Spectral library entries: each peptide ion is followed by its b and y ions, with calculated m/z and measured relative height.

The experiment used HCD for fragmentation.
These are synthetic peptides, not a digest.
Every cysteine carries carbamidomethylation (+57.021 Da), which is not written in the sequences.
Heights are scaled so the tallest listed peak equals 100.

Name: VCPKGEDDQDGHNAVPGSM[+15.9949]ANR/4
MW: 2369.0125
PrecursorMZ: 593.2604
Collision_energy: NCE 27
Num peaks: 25
175.119 2 y1+
254.121 3 y4++
260.106 26 b2+
297.637 3 y5++
360.199 8 y3+
374.674 100 y7++
484.865 12 b13+++
507.234 6 y4+
508.544 51 b14+++
541.567 4 b15+++
585.278 6 y11++
592.925 12 b17+++
594.266 85 y5+
651.288 15 y6+
669.773 4 b12++
671.302 3 y13++
671.318 3 b6+
704.312 22 y20+++
726.794 10 b13++
748.341 85 y7+
757.655 5 y21+++
762.313 78 b14++
811.847 57 b15++
847.409 4 y8+
943.390 3 y18++

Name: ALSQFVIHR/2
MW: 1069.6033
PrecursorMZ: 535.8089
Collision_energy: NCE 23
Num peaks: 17
175.119 14 y1+
185.128 26 b2+
272.160 8 b3+
312.178 19 y2+
336.203 1 y5++
400.232 11 y6++
425.262 24 y3+
443.748 100 y7++
500.290 17 y8++
524.330 29 y4+
547.287 9 b5+
646.356 7 b6+
671.399 38 y5+
759.440 3 b7+
799.457 13 y6+
886.489 46 y7+
896.499 7 b8+

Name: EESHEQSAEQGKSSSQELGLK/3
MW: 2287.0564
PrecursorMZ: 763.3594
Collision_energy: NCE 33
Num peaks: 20
147.113 73 y1+
259.092 12 b2+
260.197 17 y2+
317.218 66 y3+
430.302 34 y4+
483.183 14 b4+
559.345 11 y5+
612.226 15 b5+
714.305 12 b13++
731.381 15 y14++
740.285 14 b6+
774.436 16 y7+
774.897 14 y15++
861.468 18 y8+
898.354 17 b8+
903.447 45 y17++
948.500 100 y9+
1027.396 35 b9+
1076.595 14 y10+
1133.616 17 y11+

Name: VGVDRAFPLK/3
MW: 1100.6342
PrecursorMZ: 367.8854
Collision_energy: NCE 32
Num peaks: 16
147.113 100 y1+
157.097 18 b2+
260.197 16 y2+
357.250 37 y3+
366.232 9 y6++
373.203 3 b7++
423.745 4 y7++
473.279 8 y8++
501.790 46 y9++
504.318 3 y4+
527.294 2 b5+
575.355 2 y5+
598.331 3 b6+
731.456 2 y6+
745.399 11 b7+
846.483 9 y7+

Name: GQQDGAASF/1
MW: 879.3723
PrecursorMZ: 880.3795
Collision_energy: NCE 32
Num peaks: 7
186.087 100 b2+
253.118 34 y2+
314.146 59 b3+
324.155 14 y3+
429.173 65 b4+
557.231 34 b6+
628.269 32 b7+

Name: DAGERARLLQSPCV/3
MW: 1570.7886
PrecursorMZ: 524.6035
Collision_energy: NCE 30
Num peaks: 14
118.086 17 y1+
187.071 3 b2+
278.117 3 y2+
375.170 5 y3+
378.691 1 b7++
435.233 1 b8++
462.202 1 y4+
491.775 3 b9++
555.804 21 b10++
599.320 100 b11++
647.847 2 b12++
664.859 1 y11++
693.370 3 y12++
727.862 59 b13++

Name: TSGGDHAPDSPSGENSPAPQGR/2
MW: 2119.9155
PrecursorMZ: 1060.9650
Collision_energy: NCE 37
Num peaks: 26
175.119 5 y1+
189.087 2 b2+
232.140 4 y2+
418.157 6 b5+
457.252 21 y4+
555.216 52 b6+
625.342 19 y6+
626.253 58 b7+
712.374 11 y7+
723.306 3 b8+
748.342 3 y15++
826.417 14 y8+
838.333 11 b9+
852.390 3 y17++
925.365 5 b10+
955.459 3 y9+
966.925 2 y20++
1012.481 8 y10+
1022.417 2 b11+
1099.513 4 y11+
1196.565 34 y12+
1283.597 62 y13+
1295.513 2 b14+
1398.624 9 y14+
1495.677 100 y15+
1566.714 16 y16+

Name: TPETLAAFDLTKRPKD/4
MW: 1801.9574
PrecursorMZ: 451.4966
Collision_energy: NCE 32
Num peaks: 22
134.045 6 y1+
199.108 18 b2+
215.134 5 y5+++
328.150 29 b3+
359.193 13 y3+
372.722 13 y6++
373.877 7 y9+++
429.198 52 b4+
429.264 46 y7++
486.777 89 y8++
515.294 17 y4+
542.282 29 b5+
560.311 100 y9++
595.830 75 y10++
613.319 19 b6+
631.349 47 y11++
643.389 24 y5+
684.356 5 b7+
738.414 4 y13++
744.436 44 y6+
857.520 22 y7+
972.547 17 y8+

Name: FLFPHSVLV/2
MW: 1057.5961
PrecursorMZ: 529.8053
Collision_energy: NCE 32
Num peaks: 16
118.086 36 y1+
231.170 68 y2+
261.160 100 b2+
321.674 2 b5++
365.190 12 b6++
399.729 3 y7++
408.228 4 b3+
414.724 5 b7++
554.330 62 y5+
642.340 8 b5+
651.382 55 y6+
729.372 17 b6+
798.451 75 y7+
828.440 40 b7+
911.535 9 y8+
941.524 17 b8+